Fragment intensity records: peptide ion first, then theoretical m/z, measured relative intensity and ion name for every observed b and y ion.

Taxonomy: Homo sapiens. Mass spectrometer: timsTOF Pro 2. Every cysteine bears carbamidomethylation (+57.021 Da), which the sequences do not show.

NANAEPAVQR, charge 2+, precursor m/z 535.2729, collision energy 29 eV
300.13:10.3 b3+
303.18:29.9 y2+
371.17:11.3 b4+
473.28:22.1 y4+
500.21:27.9 b5+
570.34:100.0 y5+
699.38:16.2 y6+
770.42:33.3 y7+
884.46:14.2 y8+
895.43:5.4 b9+

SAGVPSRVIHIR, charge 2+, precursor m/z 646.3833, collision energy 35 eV
288.20:15.6 y2+
538.35:37.5 y4+
637.41:82.8 y5+
655.35:100.0 b7+
977.60:60.9 y8+
1004.56:70.3 b10+
1117.65:39.1 b11+

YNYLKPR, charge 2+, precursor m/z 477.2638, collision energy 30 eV
272.17:18.3 y2+
278.11:52.5 b2+
400.27:53.3 y3+
441.18:48.3 b3+
513.35:94.2 y4+
676.41:100.0 y5+
790.46:45.8 y6+

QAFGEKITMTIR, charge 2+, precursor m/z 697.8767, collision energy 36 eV
200.10:45.7 b2+
288.20:71.6 y2+
347.17:13.6 b3+
520.29:37.0 y4+
533.24:37.0 b5+
621.34:100.0 y5+
734.42:60.5 y6+
862.52:45.7 y7+
991.56:12.3 y8+
1048.58:12.3 y9+
1195.65:60.5 y10+

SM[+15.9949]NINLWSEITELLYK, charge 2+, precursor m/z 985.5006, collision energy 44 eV
310.18:22.5 y2+
349.12:57.7 b3+
423.26:59.5 y3+
462.20:100.0 b4+
536.34:38.7 y4+
576.24:51.4 b5+
665.39:20.7 y5+
689.33:45.9 b6+
766.43:56.7 y6+
875.41:34.2 b7+
879.52:39.6 y7+
962.44:22.5 b8+
1008.56:29.7 y8+
1091.48:41.4 b9+
1095.59:84.7 y9+
1281.67:44.1 y10+
1394.76:51.4 y11+
1508.80:65.8 y12+
1621.88:30.6 y13+

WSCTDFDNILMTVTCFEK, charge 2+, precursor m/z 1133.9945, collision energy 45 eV
583.25:43.8 y4+
684.30:33.3 y5+
884.42:35.4 y7+
912.32:13.5 b7+
1015.46:11.5 y8+
1128.54:100.0 y9+
1139.45:28.1 b9+
1470.70:36.5 y12+
1484.62:22.9 b12+

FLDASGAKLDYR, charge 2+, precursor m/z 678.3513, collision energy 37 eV
261.16:22.8 b2+
338.18:88.0 y2+
376.19:22.8 b3+
447.22:87.0 b4+
453.21:13.0 y3+
566.29:23.9 y4+
591.28:22.8 b6+
662.31:12.0 b7+
694.39:62.0 y5+
765.43:28.3 y6+
822.45:40.2 y7+
909.48:13.0 y8+
980.52:26.1 y9+
1018.52:100.0 b10+
1095.54:28.3 y10+

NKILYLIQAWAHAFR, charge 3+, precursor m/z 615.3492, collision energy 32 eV
243.15:27.9 b2+
393.22:69.8 y3+
394.20:80.2 y6++
493.75:44.2 y8++
530.28:23.3 y4+
601.32:29.1 y5+
606.84:14.0 y10++
632.38:41.9 b5+
688.37:52.3 y11++
744.91:11.6 y12++
745.46:100.0 b6+
801.45:100.0 y13++
858.44:70.9 y7+
858.54:57.0 b7+
986.50:26.7 y8+
1099.58:12.8 y9+
1212.66:93.0 y10+